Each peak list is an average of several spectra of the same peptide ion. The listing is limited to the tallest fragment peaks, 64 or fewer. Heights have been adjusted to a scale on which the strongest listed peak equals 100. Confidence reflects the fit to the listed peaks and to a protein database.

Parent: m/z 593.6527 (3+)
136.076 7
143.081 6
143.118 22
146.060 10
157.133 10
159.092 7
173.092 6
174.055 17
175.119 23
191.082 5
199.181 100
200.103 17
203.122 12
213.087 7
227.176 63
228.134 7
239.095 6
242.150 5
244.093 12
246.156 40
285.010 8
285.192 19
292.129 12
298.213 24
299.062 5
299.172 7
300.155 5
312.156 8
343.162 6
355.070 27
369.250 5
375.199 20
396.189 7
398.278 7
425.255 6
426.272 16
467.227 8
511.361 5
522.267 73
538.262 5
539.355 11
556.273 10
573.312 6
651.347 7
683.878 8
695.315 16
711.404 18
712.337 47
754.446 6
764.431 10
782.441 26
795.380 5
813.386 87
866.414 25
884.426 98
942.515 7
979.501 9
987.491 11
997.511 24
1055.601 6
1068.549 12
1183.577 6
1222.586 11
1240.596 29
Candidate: LLAAGIGDALATW(+3.99)FEAR - 0.99
Calculated monoisotopic mass: 1777.9363 Da
Intensity explained: 79%
Bonds covered: 15 of 16
Order not fixed by the main ion series: none
Peak assignments: internal AA (143.081); imm(W) (159.092); internal AT (173.092); y1+ (175.119); a2+ (199.181); internal AAG (200.103); b2+ (227.176); internal GIG (228.134); internal AGI (242.150); internal GDA (244.093); y2+ (246.156); internal TW(+3.99) (292.129); b3+ (298.213); internal AGIG (299.172); internal DAL (300.155); internal GIGD (343.162); b4+ (369.250); y3+ (375.199); a5+ (398.278); b5+ (426.272); a6+ (511.361); y4+ (522.267); b6+ (539.355); y5-NH3+ (695.315); b8+ (711.404); y5+ (712.337); a9+ (754.446); b9-H2O+ (764.431); b9+ (782.441); y6-H2O+ (795.380); y6+ (813.386); y7-H2O+ (866.414); y7+ (884.426); y8-H2O+ (979.501); y8+ (997.511); y9+ (1068.549); y10+ (1183.577); y11-H2O+ (1222.586); y11+ (1240.596)

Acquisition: Sample from Escherichia coli. Fragmentation = HCD.